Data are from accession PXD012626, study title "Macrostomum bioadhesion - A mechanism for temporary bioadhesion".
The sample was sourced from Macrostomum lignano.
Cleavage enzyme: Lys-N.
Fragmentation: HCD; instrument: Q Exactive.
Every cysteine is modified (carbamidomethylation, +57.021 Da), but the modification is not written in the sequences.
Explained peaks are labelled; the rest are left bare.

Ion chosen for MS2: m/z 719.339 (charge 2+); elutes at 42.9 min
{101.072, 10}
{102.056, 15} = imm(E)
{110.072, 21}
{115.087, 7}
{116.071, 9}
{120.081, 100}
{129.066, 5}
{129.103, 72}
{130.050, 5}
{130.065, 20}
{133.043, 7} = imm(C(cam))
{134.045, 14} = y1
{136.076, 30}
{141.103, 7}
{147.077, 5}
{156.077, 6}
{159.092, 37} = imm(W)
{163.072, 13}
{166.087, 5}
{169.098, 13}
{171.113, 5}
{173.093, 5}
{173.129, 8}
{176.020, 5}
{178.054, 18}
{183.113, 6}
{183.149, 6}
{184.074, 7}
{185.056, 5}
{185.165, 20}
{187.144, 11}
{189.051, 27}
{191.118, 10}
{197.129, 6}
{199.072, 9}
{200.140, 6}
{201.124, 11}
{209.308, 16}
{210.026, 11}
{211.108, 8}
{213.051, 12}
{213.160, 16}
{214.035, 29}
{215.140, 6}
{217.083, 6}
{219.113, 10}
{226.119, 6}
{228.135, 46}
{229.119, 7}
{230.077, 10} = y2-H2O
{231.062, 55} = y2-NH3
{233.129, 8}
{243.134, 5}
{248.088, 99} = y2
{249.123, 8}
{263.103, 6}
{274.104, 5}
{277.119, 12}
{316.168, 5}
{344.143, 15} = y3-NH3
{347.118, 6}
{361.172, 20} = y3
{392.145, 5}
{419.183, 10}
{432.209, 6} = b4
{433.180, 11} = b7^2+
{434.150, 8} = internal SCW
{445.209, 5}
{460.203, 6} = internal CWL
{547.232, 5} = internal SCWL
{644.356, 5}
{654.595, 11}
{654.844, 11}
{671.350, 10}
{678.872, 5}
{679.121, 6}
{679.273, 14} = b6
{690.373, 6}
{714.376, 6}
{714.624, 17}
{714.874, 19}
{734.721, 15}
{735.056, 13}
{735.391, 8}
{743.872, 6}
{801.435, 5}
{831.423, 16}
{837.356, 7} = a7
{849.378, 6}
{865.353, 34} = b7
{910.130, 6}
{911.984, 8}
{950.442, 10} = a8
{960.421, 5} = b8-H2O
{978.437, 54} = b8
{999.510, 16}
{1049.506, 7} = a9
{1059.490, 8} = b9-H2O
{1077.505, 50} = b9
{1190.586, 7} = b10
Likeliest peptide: KSSESCWLVIND [near certain]
Molecular formula: C61H96N16O22S
Monoisotopic mass: 1436.6606 Da
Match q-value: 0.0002
Precursor neutral mass: 1436.663 Da